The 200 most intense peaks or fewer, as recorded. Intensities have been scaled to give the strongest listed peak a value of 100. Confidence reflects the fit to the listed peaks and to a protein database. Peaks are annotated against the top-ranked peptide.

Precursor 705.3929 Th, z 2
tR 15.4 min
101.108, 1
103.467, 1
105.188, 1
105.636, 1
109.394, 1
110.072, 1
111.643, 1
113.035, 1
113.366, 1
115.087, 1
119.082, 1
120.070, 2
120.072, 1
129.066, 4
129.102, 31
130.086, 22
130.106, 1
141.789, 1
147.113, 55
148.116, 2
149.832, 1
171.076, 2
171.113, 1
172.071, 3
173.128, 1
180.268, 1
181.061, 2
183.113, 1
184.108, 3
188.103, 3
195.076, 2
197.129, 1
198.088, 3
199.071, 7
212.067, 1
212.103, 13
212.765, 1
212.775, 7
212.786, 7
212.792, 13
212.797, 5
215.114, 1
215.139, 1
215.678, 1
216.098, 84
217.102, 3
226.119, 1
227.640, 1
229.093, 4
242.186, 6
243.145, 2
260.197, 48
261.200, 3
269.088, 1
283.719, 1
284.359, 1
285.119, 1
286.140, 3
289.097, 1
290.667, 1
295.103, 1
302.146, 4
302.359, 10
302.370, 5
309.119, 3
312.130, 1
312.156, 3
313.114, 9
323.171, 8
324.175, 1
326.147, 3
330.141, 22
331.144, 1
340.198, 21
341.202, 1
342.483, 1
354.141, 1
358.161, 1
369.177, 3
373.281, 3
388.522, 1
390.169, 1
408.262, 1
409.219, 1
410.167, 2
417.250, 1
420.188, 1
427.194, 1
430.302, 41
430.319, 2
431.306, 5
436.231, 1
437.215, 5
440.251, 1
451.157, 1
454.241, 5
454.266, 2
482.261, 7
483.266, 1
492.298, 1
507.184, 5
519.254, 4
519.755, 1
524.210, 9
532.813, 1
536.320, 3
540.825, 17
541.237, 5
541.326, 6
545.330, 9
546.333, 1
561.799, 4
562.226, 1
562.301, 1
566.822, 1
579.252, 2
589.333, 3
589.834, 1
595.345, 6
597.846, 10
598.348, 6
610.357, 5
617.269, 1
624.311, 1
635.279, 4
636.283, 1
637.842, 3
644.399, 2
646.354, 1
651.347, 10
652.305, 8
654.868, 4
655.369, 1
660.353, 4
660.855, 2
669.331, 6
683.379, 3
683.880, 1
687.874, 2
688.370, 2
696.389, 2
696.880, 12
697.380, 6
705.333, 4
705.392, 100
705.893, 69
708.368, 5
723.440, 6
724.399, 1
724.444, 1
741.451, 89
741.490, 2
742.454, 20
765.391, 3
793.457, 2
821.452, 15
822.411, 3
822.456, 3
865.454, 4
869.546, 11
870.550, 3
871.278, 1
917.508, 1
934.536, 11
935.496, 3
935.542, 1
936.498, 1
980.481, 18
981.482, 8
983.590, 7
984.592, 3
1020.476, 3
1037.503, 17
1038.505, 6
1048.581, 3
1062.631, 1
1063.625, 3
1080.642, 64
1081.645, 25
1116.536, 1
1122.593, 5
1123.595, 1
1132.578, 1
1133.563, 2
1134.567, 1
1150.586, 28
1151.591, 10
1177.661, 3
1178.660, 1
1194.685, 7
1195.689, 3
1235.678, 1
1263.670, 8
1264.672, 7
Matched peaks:
101.108 → imm(K)
129.102 → y1-H2O
130.086 → y1-NH3
130.106 → y1-H2O M+1
147.113 → y1
148.116 → y1 M+1
171.113 → internal GI
184.108 → internal NP-CO
188.103 → a2
197.129 → internal PV
198.088 → b2-H2O
199.071 → b2-NH3
212.103 → internal NP
216.098 → b2
217.102 → b2 M+1
229.093 → internal NN
242.186 → y2-H2O
243.145 → internal NK
260.197 → y2
261.200 → y2 M+1
286.140 → internal DGI
302.146 → a3
312.130 → b3-H2O
312.156 → internal PVD
313.114 → b3-NH3
326.147 → internal NNP
330.141 → b3
331.144 → b3 M+1
340.198 → internal PNK
341.202 → internal PNK M+1
369.177 → internal PVDG
373.281 → y3
410.167 → b4-NH3
427.194 → b4
430.302 → y4
431.306 → y4 M+1
440.251 → internal KPVD
454.241 → internal NPNK
482.261 → internal PVDGI
483.266 → internal PVDGI M+1
492.298 → y9++
519.254 → b10++
519.755 → b10++ M+1
524.210 → b5-NH3
536.320 → internal PNKPV
540.825 → y10++
541.237 → b5
541.326 → y10++ M+1
545.330 → y5
546.333 → y5 M+1
589.333 → y11-NH3++
589.834 → y11-NH3++ M+1
595.345 → internal PVDGII
597.846 → y11++
598.348 → y11++ M+1
644.399 → y6
646.354 → y12-NH3++
651.347 → internal PNKPVD
652.305 → b6-NH3
654.868 → y12++
655.369 → y12++ M+1
669.331 → b6
696.389 → p-H2O++
696.880 → p-NH3++
697.380 → p-NH3++ M+1
705.392 → p++
705.893 → p++ M+1
723.440 → y7-H2O
724.444 → y7-H2O M+1
741.451 → y7
742.454 → y7 M+1
865.454 → b8
869.546 → y8
870.550 → y8 M+1
980.481 → b9
981.482 → b9 M+1
983.590 → y9
984.592 → y9 M+1
1020.476 → b10-NH3
1037.503 → b10
1038.505 → b10 M+1
1062.631 → y10-H2O
1063.625 → y10-NH3
1080.642 → y10
1081.645 → y10 M+1
1122.593 → a11
1123.595 → a11 M+1
1132.578 → b11-H2O
1133.563 → b11-NH3
1134.567 → b11-NH3 M+1
1150.586 → b11
1151.591 → b11 M+1
1177.661 → y11-NH3
1178.660 → y11-NH3 M+1
1194.685 → y11
1195.689 → y11 M+1
1235.678 → a12
1263.670 → b12
1264.672 → b12 M+1
ID: TNNPNKPVDGIIK [0.99]
Mass error: +2.7 ppm; Share of listed intensity explained: 83%; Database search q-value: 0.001; Order not shown by the fragments: none

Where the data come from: Source organism: Legionella pneumophila. Cleaved with trypsin. Mass spectrometer: Q Exactive. Fragmentation method: HCD.